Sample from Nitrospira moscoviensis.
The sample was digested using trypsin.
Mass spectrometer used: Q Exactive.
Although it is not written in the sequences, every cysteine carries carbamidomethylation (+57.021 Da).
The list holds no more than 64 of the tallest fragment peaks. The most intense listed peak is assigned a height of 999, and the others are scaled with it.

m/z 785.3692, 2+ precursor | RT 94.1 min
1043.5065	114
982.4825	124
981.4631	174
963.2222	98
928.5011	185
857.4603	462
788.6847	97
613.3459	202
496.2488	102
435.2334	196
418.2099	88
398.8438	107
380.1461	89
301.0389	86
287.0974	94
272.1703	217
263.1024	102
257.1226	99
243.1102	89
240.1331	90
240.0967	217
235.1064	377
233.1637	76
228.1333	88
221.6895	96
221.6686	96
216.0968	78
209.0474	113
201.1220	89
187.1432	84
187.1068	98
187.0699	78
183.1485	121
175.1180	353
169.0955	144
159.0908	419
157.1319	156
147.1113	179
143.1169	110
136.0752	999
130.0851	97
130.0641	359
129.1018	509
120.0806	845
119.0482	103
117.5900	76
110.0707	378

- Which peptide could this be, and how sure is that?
  #1 DFYTDAPFPPFPR, 0.99

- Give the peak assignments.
  175.1180 is y(1)+; 272.1703 is y(2)+; 613.3459 is y(5)+; 857.4603 is y(7)+; 928.5011 is y(8)+; 263.1024 is b(2)+; 235.1064 is a(2)+; 169.0955 is AP internal; 187.0699 is DA internal; 380.1461 is YTD internal; 120.0806 is F immonium; 136.0752 is Y immonium

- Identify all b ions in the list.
  b2.

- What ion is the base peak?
  The peak at m/z 136.0752 belongs to Y immonium, i.e. the immonium ion of tyrosine.

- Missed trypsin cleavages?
  No, none.